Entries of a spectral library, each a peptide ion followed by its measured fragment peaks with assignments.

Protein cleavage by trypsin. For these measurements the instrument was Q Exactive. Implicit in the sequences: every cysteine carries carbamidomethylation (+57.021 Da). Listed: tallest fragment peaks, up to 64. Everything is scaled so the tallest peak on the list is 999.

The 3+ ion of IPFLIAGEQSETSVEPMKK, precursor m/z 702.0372
mz: 101.070 | int: 210 | ann: immonium Q
mz: 102.055 | int: 377 | ann: immonium E
mz: 104.053 | int: 86 | ann: immonium M
mz: 110.072 | int: 93
mz: 120.081 | int: 497 | ann: immonium F
mz: 129.102 | int: 608 | ann: y1-H2O+
mz: 130.050 | int: 57
mz: 130.086 | int: 138 | ann: y1-NH3+
mz: 136.076 | int: 185
mz: 147.112 | int: 258 | ann: y1+
mz: 159.077 | int: 54 | ann: internal GE-CO
mz: 171.076 | int: 96 | ann: internal TS-H2O
mz: 175.118 | int: 201
mz: 183.149 | int: 134 | ann: a2+
mz: 185.055 | int: 147
mz: 187.071 | int: 129 | ann: internal GE
mz: 189.087 | int: 50 | ann: internal TS
mz: 198.087 | int: 61
mz: 199.180 | int: 96
mz: 201.105 | int: 96
mz: 203.066 | int: 71
mz: 211.144 | int: 190 | ann: b2+
mz: 217.081 | int: 82 | ann: internal SE
mz: 217.132 | int: 340 | ann: internal PF-CO
mz: 230.077 | int: 98
mz: 233.165 | int: 86 | ann: internal FL-CO
mz: 235.107 | int: 56
mz: 245.128 | int: 458 | ann: internal PF
mz: 258.108 | int: 63 | ann: internal EQ
mz: 260.142 | int: 122 | ann: internal MK
mz: 261.158 | int: 136 | ann: internal FL
mz: 275.207 | int: 142 | ann: y2+
mz: 300.082 | int: 218
mz: 318.092 | int: 243
mz: 319.149 | int: 159
mz: 347.202 | int: 139
mz: 357.194 | int: 341 | ann: internal PMK
mz: 358.212 | int: 710 | ann: b3+
mz: 443.302 | int: 150 | ann: a4+
mz: 457.192 | int: 109
mz: 462.230 | int: 162
mz: 471.296 | int: 366 | ann: b4+
mz: 503.300 | int: 999 | ann: y4+
mz: 542.329 | int: 143 | ann: internal PFLIA
mz: 584.377 | int: 130 | ann: b5+
mz: 614.328 | int: 142 | ann: y5-H2O+
mz: 615.318 | int: 49 | ann: y5-NH3+
mz: 632.338 | int: 161 | ann: y5+
mz: 708.296 | int: 170
mz: 728.391 | int: 49
mz: 731.410 | int: 129 | ann: y6+
mz: 760.851 | int: 64
mz: 818.437 | int: 400 | ann: y7+
mz: 839.337 | int: 323
mz: 841.480 | int: 125 | ann: b8+
mz: 901.488 | int: 51
mz: 919.489 | int: 383 | ann: y8+
mz: 938.409 | int: 111
mz: 939.394 | int: 50
mz: 973.517 | int: 107
mz: 1048.510 | int: 77
mz: 1086.236 | int: 48
mz: 1087.549 | int: 62
mz: 1135.552 | int: 134
Match probability: 0.99

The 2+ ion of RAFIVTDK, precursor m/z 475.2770
mz: 72.082 | int: 819 | ann: immonium V
mz: 74.061 | int: 409 | ann: immonium T
mz: 84.045 | int: 102
mz: 84.081 | int: 725 | ann: immonium K-NH3
mz: 86.097 | int: 794 | ann: immonium L/I
mz: 88.040 | int: 81 | ann: immonium D
mz: 101.071 | int: 56
mz: 102.055 | int: 70
mz: 104.053 | int: 76
mz: 110.072 | int: 142
mz: 115.087 | int: 217
mz: 116.071 | int: 96
mz: 120.081 | int: 57 | ann: immonium F
mz: 129.102 | int: 999 | ann: y1-H2O+
mz: 130.086 | int: 469 | ann: y1-NH3+
mz: 136.076 | int: 189
mz: 139.124 | int: 100
mz: 143.082 | int: 219
mz: 143.118 | int: 128
mz: 147.113 | int: 700 | ann: y1+
mz: 159.092 | int: 204
mz: 161.092 | int: 277
mz: 170.060 | int: 145
mz: 171.113 | int: 66
mz: 173.129 | int: 67
mz: 175.119 | int: 65
mz: 185.165 | int: 153
mz: 189.087 | int: 162
mz: 201.124 | int: 67
mz: 218.150 | int: 56
mz: 223.108 | int: 99
mz: 226.119 | int: 63
mz: 228.098 | int: 107
mz: 259.123 | int: 62
mz: 262.140 | int: 220 | ann: y2+
mz: 317.219 | int: 133
mz: 363.188 | int: 188 | ann: y3+
mz: 375.214 | int: 116 | ann: b3+
mz: 416.215 | int: 58
mz: 460.304 | int: 201 | ann: a4+
mz: 471.272 | int: 58 | ann: b4-NH3+
mz: 487.251 | int: 73
mz: 488.298 | int: 556 | ann: b4+
mz: 489.268 | int: 91
mz: 491.209 | int: 66
mz: 559.372 | int: 424 | ann: a5+
mz: 563.266 | int: 60
mz: 587.367 | int: 390 | ann: b5+
mz: 590.315 | int: 376
mz: 644.384 | int: 71
mz: 660.421 | int: 160 | ann: a6+
mz: 670.405 | int: 126 | ann: b6-H2O+
mz: 678.322 | int: 61
mz: 688.413 | int: 111 | ann: b6+
mz: 689.382 | int: 151
mz: 731.457 | int: 76
mz: 760.419 | int: 311
mz: 762.361 | int: 82
mz: 786.417 | int: 72 | ann: b7-NH3+
mz: 803.442 | int: 489 | ann: b7+
mz: 817.475 | int: 132
mz: 821.452 | int: 68
mz: 931.538 | int: 93
mz: 949.546 | int: 717 | ann: precursor+
Match probability: 0.99

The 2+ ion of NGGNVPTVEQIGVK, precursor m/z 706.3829
mz: 120.081 | int: 17
mz: 129.102 | int: 91 | ann: y1-H2O+
mz: 130.086 | int: 20 | ann: y1-NH3+
mz: 136.076 | int: 46
mz: 147.113 | int: 58 | ann: y1+
mz: 169.097 | int: 16
mz: 172.072 | int: 81 | ann: b2+
mz: 175.120 | int: 99
mz: 195.088 | int: 34
mz: 199.108 | int: 18 | ann: internal PT
mz: 212.067 | int: 18 | ann: b3-NH3+
mz: 214.119 | int: 25 | ann: internal NV
mz: 228.135 | int: 54
mz: 229.094 | int: 78 | ann: b3+
mz: 233.130 | int: 24
mz: 258.109 | int: 18 | ann: internal EQ
mz: 261.124 | int: 39
mz: 283.139 | int: 24
mz: 298.116 | int: 30
mz: 300.167 | int: 23
mz: 303.204 | int: 47 | ann: y3+
mz: 315.142 | int: 26 | ann: a4+
mz: 318.182 | int: 37
mz: 325.127 | int: 40 | ann: b4-H2O+
mz: 326.110 | int: 119 | ann: b4-NH3+
mz: 343.137 | int: 184 | ann: b4+
mz: 357.179 | int: 19 | ann: internal VEQ
mz: 371.241 | int: 34
mz: 380.157 | int: 105
mz: 392.294 | int: 20
mz: 392.350 | int: 35
mz: 392.379 | int: 34
mz: 397.185 | int: 51
mz: 408.153 | int: 48
mz: 414.211 | int: 25 | ann: a5+
mz: 416.288 | int: 59 | ann: y4+
mz: 425.180 | int: 65 | ann: b5-NH3+
mz: 427.220 | int: 45 | ann: internal PTVE
mz: 442.206 | int: 107 | ann: b5+
mz: 493.271 | int: 18
mz: 544.347 | int: 55 | ann: y5+
mz: 555.278 | int: 118 | ann: internal PTVEQ
mz: 589.271 | int: 17
mz: 640.369 | int: 21
mz: 650.349 | int: 17
mz: 656.374 | int: 146
mz: 668.362 | int: 42 | ann: internal PTVEQI
mz: 673.389 | int: 65 | ann: y6+
mz: 684.332 | int: 16
mz: 725.385 | int: 26
mz: 769.461 | int: 17
mz: 772.459 | int: 48 | ann: y7+
mz: 824.449 | int: 24
mz: 873.508 | int: 31 | ann: y8+
mz: 953.545 | int: 21
mz: 970.558 | int: 999 | ann: y9+
mz: 997.542 | int: 33
mz: 1054.473 | int: 28
mz: 1069.629 | int: 24 | ann: y10+
mz: 1183.517 | int: 53
mz: 1237.564 | int: 36
mz: 1393.675 | int: 92
mz: 1411.685 | int: 589
mz: 1421.074 | int: 19
Match probability: 0.99

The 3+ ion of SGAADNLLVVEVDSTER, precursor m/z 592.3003
mz: 129.101 | int: 179
mz: 130.086 | int: 71
mz: 133.086 | int: 43
mz: 136.076 | int: 128
mz: 145.061 | int: 108 | ann: b2+
mz: 147.113 | int: 88
mz: 169.097 | int: 198
mz: 171.077 | int: 55
mz: 171.149 | int: 56 | ann: internal VV-CO
mz: 175.119 | int: 278 | ann: y1+
mz: 183.113 | int: 67
mz: 187.108 | int: 47
mz: 199.144 | int: 58 | ann: internal VV
mz: 199.181 | int: 44
mz: 201.124 | int: 164 | ann: internal VE-CO
mz: 204.135 | int: 58
mz: 213.087 | int: 50
mz: 229.118 | int: 162 | ann: internal VE
mz: 239.095 | int: 65
mz: 243.134 | int: 38
mz: 269.125 | int: 40 | ann: b4-H2O+
mz: 285.010 | int: 132
mz: 287.136 | int: 87 | ann: b4+
mz: 298.140 | int: 104
mz: 299.062 | int: 69
mz: 301.114 | int: 63 | ann: internal ADN
mz: 317.176 | int: 74
mz: 343.162 | int: 66 | ann: internal DNL
mz: 355.070 | int: 275
mz: 402.163 | int: 54 | ann: b5+
mz: 414.199 | int: 36 | ann: internal ADNL
mz: 421.292 | int: 179
mz: 431.189 | int: 73
mz: 432.246 | int: 71
mz: 455.215 | int: 100
mz: 492.242 | int: 721 | ann: y4+
mz: 499.180 | int: 38 | ann: b6-NH3+
mz: 516.207 | int: 66 | ann: b6+
mz: 584.265 | int: 73
mz: 594.254 | int: 91
mz: 607.269 | int: 584 | ann: y5+
mz: 611.278 | int: 82 | ann: b7-H2O+
mz: 612.263 | int: 269 | ann: b7-NH3+
mz: 619.299 | int: 54
mz: 629.289 | int: 369 | ann: b7+
mz: 654.311 | int: 42
mz: 697.355 | int: 73
mz: 706.337 | int: 838 | ann: y6+
mz: 724.363 | int: 105 | ann: b8-H2O+
mz: 725.350 | int: 123 | ann: b8-NH3+
mz: 734.326 | int: 72
mz: 742.374 | int: 172 | ann: b8+
mz: 810.379 | int: 38
mz: 817.371 | int: 129 | ann: y7-H2O+
mz: 835.380 | int: 965 | ann: y7+
mz: 841.440 | int: 87 | ann: b9+
mz: 885.443 | int: 118
mz: 886.451 | int: 275
mz: 934.448 | int: 999 | ann: y8+
mz: 973.442 | int: 47
mz: 1015.505 | int: 38 | ann: y9-H2O+
mz: 1033.516 | int: 561 | ann: y9+
mz: 1146.604 | int: 43 | ann: y10+
mz: 1549.223 | int: 47
Match probability: 0.99